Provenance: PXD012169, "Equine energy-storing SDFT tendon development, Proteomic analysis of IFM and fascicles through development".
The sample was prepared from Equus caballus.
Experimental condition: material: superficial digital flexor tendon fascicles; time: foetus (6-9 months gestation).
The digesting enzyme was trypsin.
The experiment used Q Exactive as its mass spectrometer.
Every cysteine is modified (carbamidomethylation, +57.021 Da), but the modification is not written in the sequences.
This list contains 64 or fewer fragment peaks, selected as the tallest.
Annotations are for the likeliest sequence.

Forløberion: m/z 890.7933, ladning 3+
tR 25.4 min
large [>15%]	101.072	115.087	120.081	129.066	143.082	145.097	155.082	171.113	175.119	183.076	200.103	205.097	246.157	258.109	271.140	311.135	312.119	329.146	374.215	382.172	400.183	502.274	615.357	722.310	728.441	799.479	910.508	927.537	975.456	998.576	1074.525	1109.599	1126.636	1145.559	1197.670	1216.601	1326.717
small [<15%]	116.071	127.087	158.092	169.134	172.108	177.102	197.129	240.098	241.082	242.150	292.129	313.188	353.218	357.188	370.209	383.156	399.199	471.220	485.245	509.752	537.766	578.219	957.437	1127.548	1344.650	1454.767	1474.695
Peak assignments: y9 = 998.58; int AQ = 200.10; y7 = 799.48; y5 = 615.36; y8 = 927.54; y6 = 728.44; immonium Q = 101.07; immonium F = 120.08; y10 = 1126.64; y4 = 502.27; y1 = 175.12; y11 = 1197.67; int AAQ = 271.14; b13 = 1145.56; int AQE-H2O = 311.14; int AQE = 329.15; b11 = 975.46; b12 = 1074.53; int QE = 258.11; y3 = 374.22; b2 = 205.10; y2 = 246.16; y12 = 1326.72; int AA = 143.08; b14 = 1216.60; int AAQE = 400.18; int VA = 171.11; int AA-CO = 115.09; y10-NH3 = 1109.60; b9^2 = 382.17; y8-NH3 = 910.51; y4-NH3 = 485.25; int AQ-CO = 172.11; int QE-H2O = 240.10; b11-H2O = 957.44; b7 = 578.22; y1-NH3 = 158.09; int LQQ = 370.21; b12^2 = 537.77; int LQ = 242.15; b13-H2O = 1127.55; y3-NH3 = 357.19; y13 = 1454.77; int QAI = 313.19; a2 = 177.10; int AQAQ = 399.20; b3 = 292.13; b15 = 1344.65
Top hit: FGSGGGDKGP(ox)VVAAQEAQAQAILQQAR - 65%